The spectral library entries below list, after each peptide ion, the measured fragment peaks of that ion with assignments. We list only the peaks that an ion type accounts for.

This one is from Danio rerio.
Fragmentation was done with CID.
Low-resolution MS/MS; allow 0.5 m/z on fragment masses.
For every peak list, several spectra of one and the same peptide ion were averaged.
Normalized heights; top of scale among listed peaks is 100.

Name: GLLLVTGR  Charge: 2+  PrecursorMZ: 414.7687
232.0 22 y2
284.0 27 b3
329.8 17 y6++
333.2 54 y3
397.2 53 b4
398.2 13 b4 isotope
405.8 23 prec-H2O++
432.2 100 y4
433.2 21 y4 isotope
496.4 40 b5
497.4 11 b5 isotope
545.4 46 y5
546.4 13 y5 isotope
597.4 26 b6
598.4 8 b6 isotope
641.4 26 y6-NH3
642.4 9 y6-NH3 isotope
658.4 20 y6
659.4 8 y6 isotope
Posterior probability: 99%

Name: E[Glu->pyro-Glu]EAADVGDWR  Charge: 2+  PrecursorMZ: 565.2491
312.0 8 b3
361.2 16 y2
383.2 14 b4
445.2 7 y8++
476.4 5 y3
498.2 45 b5
499.2 13 b5 isotope
533.2 100 y4
534.2 30 y4 isotope
556.2 19 prec-H2O++
597.2 77 b6
598.2 26 b6 isotope
632.4 26 y5
633.4 8 y5 isotope
654.2 9 b7
747.4 26 y6
748.4 10 y6 isotope
769.2 5 b8
955.4 6 b9
Posterior probability: 99%

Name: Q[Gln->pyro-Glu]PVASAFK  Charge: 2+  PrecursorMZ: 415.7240
307.8 9 b3
351.0 9 a4 or y7-H2O++
365.0 81 y3
366.0 21 y3 isotope
379.0 50 b4
380.0 10 b4 isotope
406.4 100 prec-H2O++
448.0 23 b5-H2O
452.0 79 y4
453.0 22 y4 isotope
466.0 58 b5
467.0 14 b5 isotope
519.0 14 b6-H2O
523.0 74 y5
524.0 23 y5 isotope
537.0 7 b6
622.2 14 y6
Posterior probability: 98%